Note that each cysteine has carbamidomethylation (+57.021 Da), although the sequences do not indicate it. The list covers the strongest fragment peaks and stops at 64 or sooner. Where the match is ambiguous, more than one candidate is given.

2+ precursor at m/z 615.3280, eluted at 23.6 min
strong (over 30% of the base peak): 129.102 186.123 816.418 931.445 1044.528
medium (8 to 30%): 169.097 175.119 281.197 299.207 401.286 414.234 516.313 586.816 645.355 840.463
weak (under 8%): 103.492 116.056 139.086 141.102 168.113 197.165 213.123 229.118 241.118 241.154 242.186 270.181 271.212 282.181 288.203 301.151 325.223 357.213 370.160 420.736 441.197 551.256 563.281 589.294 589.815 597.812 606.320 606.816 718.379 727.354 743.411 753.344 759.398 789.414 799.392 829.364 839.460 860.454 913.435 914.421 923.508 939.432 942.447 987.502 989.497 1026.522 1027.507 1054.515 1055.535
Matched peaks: {"1044.528": "y9", "931.445": "y8", "816.418": "y7", "186.123": "b2", "281.197": "b3-H2O", "299.207": "b3", "401.286": "y3", "175.119": "y1", "414.234": "b4", "516.313": "y4", "586.816": "y10^2", "169.097": "b2-NH3", "645.355": "y5", "759.398": "y6", "606.816": "prec-NH3^2", "606.320": "prec-H2O^2", "242.186": "int KL", "914.421": "y8-NH3", "913.435": "y8-H2O", "1027.507": "y9-NH3", "1026.522": "y9-H2O", "829.364": "b8", "288.203": "y2", "282.181": "b3-NH3", "271.212": "a3", "1055.535": "b10", "942.447": "b9", "229.118": "int LD", "168.113": "b2-H2O", "799.392": "y7-NH3", "357.213": "int KLD"}
Peptide call: GKLDGNQ[Deamidated]DLIR, high
Calculated monoisotopic mass: 1228.6412 Da
Precursor error: +0.2 ppm
Matched intensity: 70%
Backbone bonds with an ion: 10 of 10
Source protein: Isocitrate dehydrogenase [NADP], mitochondrial (IDH2, P48735)
Protein positions: 383-393
Taxon: Homo sapiens
Precursor neutral mass: 1228.641 Da
Order not shown by the fragments: none

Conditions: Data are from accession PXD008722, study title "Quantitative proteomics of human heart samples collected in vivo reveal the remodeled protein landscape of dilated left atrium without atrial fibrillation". Taxon: Homo sapiens. Recorded for this sample: material: right atrium biopsy; clinical group: mitral valve regurgitation; fraction: 2. Proteolysis was carried out with trypsin. Spectra were recorded on Q Exactive using HCD fragmentation.